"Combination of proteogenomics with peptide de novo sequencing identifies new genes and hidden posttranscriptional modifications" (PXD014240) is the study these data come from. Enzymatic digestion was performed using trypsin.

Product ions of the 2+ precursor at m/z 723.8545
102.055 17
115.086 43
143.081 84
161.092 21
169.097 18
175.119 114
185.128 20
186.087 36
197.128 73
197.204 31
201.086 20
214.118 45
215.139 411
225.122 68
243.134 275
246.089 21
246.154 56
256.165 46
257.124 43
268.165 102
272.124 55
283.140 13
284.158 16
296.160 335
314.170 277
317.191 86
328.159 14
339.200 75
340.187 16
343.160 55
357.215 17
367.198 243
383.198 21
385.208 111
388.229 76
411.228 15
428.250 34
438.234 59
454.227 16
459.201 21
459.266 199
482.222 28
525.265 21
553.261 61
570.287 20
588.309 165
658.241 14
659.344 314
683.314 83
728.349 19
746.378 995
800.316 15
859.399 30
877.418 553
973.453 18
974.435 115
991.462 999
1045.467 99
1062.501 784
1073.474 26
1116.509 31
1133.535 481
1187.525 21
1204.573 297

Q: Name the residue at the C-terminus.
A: That is arginine (R).

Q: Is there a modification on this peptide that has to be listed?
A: No, nothing to report.

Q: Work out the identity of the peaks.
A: 175.12: y_1 +R, 246.15: y_2 +A, 317.19: y_3 +A, 388.23: y_4 +A, 459.27: y_5 +A, 588.31: y_6 +E, 659.34: y_7 +A, 746.38: y_8 +S, 877.42: y_9 +M, 991.46: y_10 +N, 1062.50: y_11 +A, 1133.54: y_12 +A, 1204.57: y_13 +A, 243.13: b_2 +EL, 314.17: b_3 +A, 385.21: b_4 +A, 570.29: b_6 +AN, 859.40: b_9 +MSA, 973.45: y_10-H2O, 974.44: y_10-NH3, 1045.47: y_11-NH3, 1116.51: y_12-NH3, 225.12: b_2-H2O, 296.16: b_3-H2O, 367.20: b_4-H2O, 438.23: b_5-H2O, 553.26: b_6-NH3, 683.31: b_7-H2O, 102.06: a_1, 215.14: a_2, 357.22: a_4, 115.09: int(AA-CO), 143.08: int(AA), 185.13: int(LA), 186.09: int(AN), 201.09: int(AE), 214.12: int(AAA), 246.09: int(NM), 256.17: int(LAA), 257.12: int(AAN), 272.12: int(AEA), 328.16: int(AAAN), 343.16: int(AEAA)

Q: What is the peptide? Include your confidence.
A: ELAAANMSAEAAAAR
How sure: very high

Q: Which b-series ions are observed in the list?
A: b2, b3, b4, b6 and b9.

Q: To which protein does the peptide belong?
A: Elongation factor G, mitochondrial (MEF1, A0A8S9A0X7), residues 73 to 87.